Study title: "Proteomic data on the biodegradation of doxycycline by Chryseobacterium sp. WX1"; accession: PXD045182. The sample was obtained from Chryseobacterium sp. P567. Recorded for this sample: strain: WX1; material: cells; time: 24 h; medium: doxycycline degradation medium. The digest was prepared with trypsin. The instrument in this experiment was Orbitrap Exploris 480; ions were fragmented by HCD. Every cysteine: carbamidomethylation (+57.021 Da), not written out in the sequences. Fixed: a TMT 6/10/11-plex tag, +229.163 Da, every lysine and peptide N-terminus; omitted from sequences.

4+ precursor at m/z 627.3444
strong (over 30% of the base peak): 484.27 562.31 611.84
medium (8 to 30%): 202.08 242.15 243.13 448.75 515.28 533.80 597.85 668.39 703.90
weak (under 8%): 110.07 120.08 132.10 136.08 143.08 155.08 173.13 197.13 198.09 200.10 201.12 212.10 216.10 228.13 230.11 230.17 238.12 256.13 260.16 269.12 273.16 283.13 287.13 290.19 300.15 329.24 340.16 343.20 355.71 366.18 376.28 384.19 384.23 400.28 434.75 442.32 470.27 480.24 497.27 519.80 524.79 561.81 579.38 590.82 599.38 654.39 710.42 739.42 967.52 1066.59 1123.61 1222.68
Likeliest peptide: VIHMGEAVGVIAAQSIGEPGTQL (prob. 0.99)
Modifications: only the fixed ones; Calculated mass: 2505.3464 Da; Precursor error: +0.8 ppm; Matched intensity: 83%; Bonds covered: 16 of 22; Protein: DNA-directed RNA polymerase subunit beta' (rpoC, A0A1Z3W9B4); Position in protein: 915-937; Termini: one end was not made by the enzyme; Residues the ladder does not order: Q14-E18, P19-T21
Matched peaks:
imm H 110.07
y(1) 132.10
internal AA 143.08
internal PG 155.08
internal SI-CO 173.13
internal QS-H2O 198.09
internal AQ 200.10
internal SI 201.12
internal TQ-H2O 212.10
internal QS 216.10
internal AVG 228.13
internal TQ 230.11
tag ion 230.17
internal PGT-H2O 238.12
y(2)-H2O 242.15
y(2)-NH3 243.13
internal PGT 256.13
y(2) 260.16
internal AQS-H2O 269.12
internal AQS 287.13
b(3)^2 290.19
internal EAV 300.15
b(1) 329.24
y(3)-H2O 343.20
b(4)^2 355.71
internal PGTQ 384.19
b(5)^2 384.23
b(2) 442.32
b(6)^2 448.75
b(7)^2 484.27
y(5)-H2O 497.27
y(5) 515.28
b(8)-H2O^2 524.79
b(8)^2 533.80
b(9)^2 562.31
b(3) 579.38
b(10)^2 611.84
b(11)^2 668.39
b(12)^2 703.90
b(4) 710.42
b(13)^2 739.42
b(7) 967.52
b(8) 1066.59
b(9) 1123.61
b(10) 1222.68